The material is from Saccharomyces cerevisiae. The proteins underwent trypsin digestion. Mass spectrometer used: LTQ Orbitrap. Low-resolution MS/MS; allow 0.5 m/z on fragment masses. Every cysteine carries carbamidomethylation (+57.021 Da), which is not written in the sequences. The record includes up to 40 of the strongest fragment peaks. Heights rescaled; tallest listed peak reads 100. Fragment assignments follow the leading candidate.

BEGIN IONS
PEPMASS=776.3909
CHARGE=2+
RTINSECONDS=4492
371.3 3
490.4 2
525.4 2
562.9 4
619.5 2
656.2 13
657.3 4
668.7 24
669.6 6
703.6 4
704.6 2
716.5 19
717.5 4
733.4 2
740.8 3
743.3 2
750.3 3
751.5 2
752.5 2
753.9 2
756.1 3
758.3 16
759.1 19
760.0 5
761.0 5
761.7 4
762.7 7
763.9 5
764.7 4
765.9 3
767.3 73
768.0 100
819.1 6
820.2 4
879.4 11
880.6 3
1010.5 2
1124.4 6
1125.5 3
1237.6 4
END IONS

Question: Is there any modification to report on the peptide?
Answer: Yes. To be listed: a heavy SILAC label on K12.

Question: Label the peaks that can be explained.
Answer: y4 (490.4), y6 +PE (716.5), y7 +Y (879.4), y9 +NM (1124.4), y9++ (562.9), y10 +I (1237.6), b4-NH3 (525.4), b5-NH3 (656.2), prec-H2O++ (767.3), b5-NH3 isotope (657.3), y6 isotope (717.5), y7 isotope (880.6), y9 isotope (1125.5)

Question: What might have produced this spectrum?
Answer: QWINMYPELSHK[Label:13C(6)], 0.99

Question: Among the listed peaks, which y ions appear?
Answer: y4, y6, y7, y9 and y10.

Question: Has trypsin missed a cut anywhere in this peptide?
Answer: Zero.

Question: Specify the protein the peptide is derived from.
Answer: Uroporphyrinogen decarboxylase (HEM12, P32347), residues 175 to 186.